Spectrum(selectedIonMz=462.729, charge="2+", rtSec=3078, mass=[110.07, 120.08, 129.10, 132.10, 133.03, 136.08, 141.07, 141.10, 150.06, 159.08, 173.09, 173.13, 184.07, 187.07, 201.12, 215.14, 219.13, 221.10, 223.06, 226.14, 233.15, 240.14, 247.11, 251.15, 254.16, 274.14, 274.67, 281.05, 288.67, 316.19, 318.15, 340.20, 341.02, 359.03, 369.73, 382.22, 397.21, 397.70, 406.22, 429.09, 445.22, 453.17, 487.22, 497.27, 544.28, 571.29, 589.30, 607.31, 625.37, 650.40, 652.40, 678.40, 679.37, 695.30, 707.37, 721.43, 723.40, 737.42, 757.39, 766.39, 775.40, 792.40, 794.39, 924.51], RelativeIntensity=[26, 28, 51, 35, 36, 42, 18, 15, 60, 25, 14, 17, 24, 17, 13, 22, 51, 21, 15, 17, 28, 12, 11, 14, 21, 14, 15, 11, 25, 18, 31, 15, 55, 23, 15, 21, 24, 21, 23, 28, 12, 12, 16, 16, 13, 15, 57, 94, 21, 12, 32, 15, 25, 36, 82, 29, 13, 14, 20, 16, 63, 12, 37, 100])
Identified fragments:
150.06: y1
221.10: y2
318.15: y3
607.31: b5
775.40: b7
589.30: b5-H2O
757.39: b7-H2O
120.08: imm(F)
Top hit: KEFTTPAM
Certainty: 85%
Close rivals: none in contention
Elemental formula: C41H65N9O13S | Theoretical neutral mass: 923.4423 Da | Intensity explained: 22% | Backbone bonds with an ion: 3 of 7 | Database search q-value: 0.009 | Protein match: Mucin-17 (MUC17, Q685J3) | Protein's organism: Homo sapiens | Order not fixed by the main ion series: K1-T5

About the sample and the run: The sample comes from Homo sapiens. The sample: material: primary tumor tissue (large intestine); clinical group: colorectal adenocarcinoma; extract: HLA class I peptides (W6/32 immunoprecipitation). Protease treatment was omitted before the peptides were measured. Instrument of acquisition: Orbitrap Ascend.